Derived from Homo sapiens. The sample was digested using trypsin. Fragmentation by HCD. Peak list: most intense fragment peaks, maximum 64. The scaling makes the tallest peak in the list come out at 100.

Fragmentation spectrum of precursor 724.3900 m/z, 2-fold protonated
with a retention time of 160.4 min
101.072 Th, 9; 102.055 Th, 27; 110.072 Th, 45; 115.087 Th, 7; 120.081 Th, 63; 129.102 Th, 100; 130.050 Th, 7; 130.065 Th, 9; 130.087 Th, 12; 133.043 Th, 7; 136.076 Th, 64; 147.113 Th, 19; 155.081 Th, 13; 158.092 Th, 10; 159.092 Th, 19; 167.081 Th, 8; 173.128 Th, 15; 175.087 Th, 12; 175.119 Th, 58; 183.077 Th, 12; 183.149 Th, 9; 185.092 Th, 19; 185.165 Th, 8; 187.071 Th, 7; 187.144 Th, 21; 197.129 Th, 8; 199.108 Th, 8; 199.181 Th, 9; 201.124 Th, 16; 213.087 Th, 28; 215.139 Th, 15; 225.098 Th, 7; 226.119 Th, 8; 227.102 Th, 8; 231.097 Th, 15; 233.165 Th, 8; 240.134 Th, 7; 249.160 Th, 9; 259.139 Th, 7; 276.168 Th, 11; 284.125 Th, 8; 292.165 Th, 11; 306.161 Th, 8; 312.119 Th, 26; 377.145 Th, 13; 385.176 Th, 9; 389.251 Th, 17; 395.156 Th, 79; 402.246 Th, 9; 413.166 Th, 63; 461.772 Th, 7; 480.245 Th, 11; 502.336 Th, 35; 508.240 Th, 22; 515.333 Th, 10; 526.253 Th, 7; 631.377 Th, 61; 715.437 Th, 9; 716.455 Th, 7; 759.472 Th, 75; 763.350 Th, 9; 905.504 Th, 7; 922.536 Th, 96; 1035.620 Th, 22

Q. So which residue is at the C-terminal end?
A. Arginine (R)

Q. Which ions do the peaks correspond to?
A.
922.536,y7+
395.156,b4-H2O+
759.472,y6+
136.076,immonium Y
413.166,b4+
631.377,y5+
175.119,y1+
502.336,y4+
213.087,int. ET-H2O
102.055,immonium E
312.119,b3+
1035.620,y8+
508.240,b5-H2O+
187.144,int. TL-CO
389.251,y3+
231.097,int. ET
215.139,int. TL
155.081,a2+
183.077,b2+
276.168,y2+
292.165,int. YK
158.092,y1-NH3+
101.072,immonium Q
197.129,int. TL-H2O
284.125,a3+
259.139,y2-NH3+
461.772,y7++
526.253,b5+
905.504,y7-NH3+

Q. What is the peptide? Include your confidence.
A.
1. (pyro)-QAETLYKEILTR: probable, 90%

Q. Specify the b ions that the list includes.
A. b2, b3, b4 and b5.

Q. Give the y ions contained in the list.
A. y1, y2, y3, y4, y5, y6, y7 and y8.

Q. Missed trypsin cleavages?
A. Yes, 1; the enzyme did not cut after K7.